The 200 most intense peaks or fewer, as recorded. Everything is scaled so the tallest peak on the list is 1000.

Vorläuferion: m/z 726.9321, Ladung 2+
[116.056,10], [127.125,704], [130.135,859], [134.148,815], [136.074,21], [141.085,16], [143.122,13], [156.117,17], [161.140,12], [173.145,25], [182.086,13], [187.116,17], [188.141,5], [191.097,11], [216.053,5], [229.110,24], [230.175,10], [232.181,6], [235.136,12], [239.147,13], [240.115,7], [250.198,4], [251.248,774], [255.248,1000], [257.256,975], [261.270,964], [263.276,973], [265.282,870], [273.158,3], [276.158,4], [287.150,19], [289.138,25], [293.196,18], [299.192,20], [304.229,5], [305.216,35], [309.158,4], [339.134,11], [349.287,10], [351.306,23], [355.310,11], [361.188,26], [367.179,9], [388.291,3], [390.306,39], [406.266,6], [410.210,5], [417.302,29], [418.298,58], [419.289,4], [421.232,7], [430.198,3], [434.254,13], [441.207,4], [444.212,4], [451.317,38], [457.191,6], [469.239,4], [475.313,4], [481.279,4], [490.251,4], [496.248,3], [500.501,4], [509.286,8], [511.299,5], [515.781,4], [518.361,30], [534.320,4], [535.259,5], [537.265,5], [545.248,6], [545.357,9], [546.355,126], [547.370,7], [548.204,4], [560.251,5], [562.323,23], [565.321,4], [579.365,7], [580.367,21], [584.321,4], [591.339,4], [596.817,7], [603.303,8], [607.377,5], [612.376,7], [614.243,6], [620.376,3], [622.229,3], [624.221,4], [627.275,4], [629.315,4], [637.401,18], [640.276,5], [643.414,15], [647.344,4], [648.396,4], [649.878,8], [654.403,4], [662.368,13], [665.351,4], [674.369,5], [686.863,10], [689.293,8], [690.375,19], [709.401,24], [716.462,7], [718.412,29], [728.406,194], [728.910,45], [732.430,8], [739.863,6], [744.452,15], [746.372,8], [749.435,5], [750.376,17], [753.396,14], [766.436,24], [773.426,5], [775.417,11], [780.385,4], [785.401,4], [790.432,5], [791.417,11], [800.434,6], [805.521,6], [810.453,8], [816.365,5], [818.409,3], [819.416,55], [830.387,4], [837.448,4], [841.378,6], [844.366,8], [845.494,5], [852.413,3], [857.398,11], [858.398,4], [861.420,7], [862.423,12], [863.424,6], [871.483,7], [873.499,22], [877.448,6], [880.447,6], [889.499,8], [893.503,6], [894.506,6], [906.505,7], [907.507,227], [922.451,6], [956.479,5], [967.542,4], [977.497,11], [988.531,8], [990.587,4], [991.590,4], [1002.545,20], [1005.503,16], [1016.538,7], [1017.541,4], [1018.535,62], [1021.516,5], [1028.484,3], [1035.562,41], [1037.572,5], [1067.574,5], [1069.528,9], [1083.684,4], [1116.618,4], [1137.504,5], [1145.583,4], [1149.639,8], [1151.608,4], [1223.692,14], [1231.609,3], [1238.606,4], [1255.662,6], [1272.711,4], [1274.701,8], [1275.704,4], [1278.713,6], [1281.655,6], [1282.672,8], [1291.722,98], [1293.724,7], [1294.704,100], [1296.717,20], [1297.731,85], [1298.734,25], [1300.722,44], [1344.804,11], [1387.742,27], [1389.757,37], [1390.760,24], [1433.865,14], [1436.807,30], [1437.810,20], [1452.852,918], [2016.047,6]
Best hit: [TMTpro]-IQPTEEK[TMTpro] 0.90
Chemical formula: C52[13C]14H111N11[15N]4O20; Precursor error: +1.1 ppm; Explained intensity: 35%; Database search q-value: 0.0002; Precursor neutral mass: 1451.850 Da
Labelled peaks: 451.317 y1+, 580.367 y2+, 709.401 y3+, 810.453 y4+, 907.507 y5+, 1035.562 y6+, 418.298 b1+, 546.355 b2+, 643.414 b3+, 744.452 b4+, 873.499 b5+, 1002.545 b6+, 889.499 y5-H2O+, 1018.535 y6-NH3+, 509.286 y6-H2O++, 390.306 a1+, 518.361 a2+, 716.462 a4+, 718.412 precursor-NH3++, 1452.852 precursor+, 305.216 tag ion, 127.125 tag reporter, 130.135 tag reporter, 134.148 tag reporter

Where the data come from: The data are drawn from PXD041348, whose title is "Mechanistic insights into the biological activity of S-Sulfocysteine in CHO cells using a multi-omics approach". The sample comes from Cricetulus griseus. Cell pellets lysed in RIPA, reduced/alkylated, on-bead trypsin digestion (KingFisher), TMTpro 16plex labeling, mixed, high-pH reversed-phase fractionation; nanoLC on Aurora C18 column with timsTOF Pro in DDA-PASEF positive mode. Digestion: trypsin. Instrument used: timsTOF Pro.